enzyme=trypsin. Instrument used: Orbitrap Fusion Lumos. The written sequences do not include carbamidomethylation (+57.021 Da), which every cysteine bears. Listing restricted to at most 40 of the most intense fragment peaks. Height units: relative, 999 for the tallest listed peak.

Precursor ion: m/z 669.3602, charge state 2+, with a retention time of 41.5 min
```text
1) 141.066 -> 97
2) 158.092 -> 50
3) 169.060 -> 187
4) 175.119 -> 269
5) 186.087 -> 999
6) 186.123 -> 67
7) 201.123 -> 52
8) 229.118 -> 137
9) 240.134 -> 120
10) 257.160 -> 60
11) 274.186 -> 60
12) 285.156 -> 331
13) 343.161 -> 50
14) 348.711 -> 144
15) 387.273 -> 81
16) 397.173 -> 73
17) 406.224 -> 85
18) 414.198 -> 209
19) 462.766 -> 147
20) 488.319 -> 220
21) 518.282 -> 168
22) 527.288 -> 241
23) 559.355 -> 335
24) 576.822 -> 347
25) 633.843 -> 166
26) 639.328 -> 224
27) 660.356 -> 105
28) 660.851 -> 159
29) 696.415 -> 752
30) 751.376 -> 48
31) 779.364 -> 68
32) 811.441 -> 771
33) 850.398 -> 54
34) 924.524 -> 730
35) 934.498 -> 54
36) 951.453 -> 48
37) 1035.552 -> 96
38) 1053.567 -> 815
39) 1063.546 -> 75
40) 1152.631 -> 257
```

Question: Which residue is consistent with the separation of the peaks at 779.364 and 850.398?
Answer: The match is alanine (A): gap 71.034, residue mass 71.037.

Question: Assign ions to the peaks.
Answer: y1 175.12 | y2 274.19 | y3 387.27 | y4 488.32 | y5 559.36 | y6 696.42 | y6^2 348.71 | y7 811.44 | y7^2 406.22 | y8 924.52 | y8^2 462.77 | y9 1053.57 | y10 1152.63 | y10^2 576.82 | y11^2 633.84 | b2 186.09 | b3 285.16 | b4 414.20 | b7 779.36 | b8 850.40 | b9 951.45 | y9-H2O 1035.55 | y9-H2O^2 518.28 | b2-NH3 169.06 | b4-NH3 397.17 | a2 158.09 | a3 257.16 | a7 751.38 | precursor-H2O^2 660.36 | precursor-NH3^2 660.85 | int VE-CO 201.12 | int VE 229.12 | int NVE 343.16

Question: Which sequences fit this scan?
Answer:
- ANVELDHATLVR: 0.99

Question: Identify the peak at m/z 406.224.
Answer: It is y7^2 at m/z 406.224: the last 7 residues (DHATLVR), charge 2+.

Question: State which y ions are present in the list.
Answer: y1, y2, y3, y4, y5, y6, y7, y8, y9, y10 and y11.

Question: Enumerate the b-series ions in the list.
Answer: b2, b3, b4, b7, b8 and b9.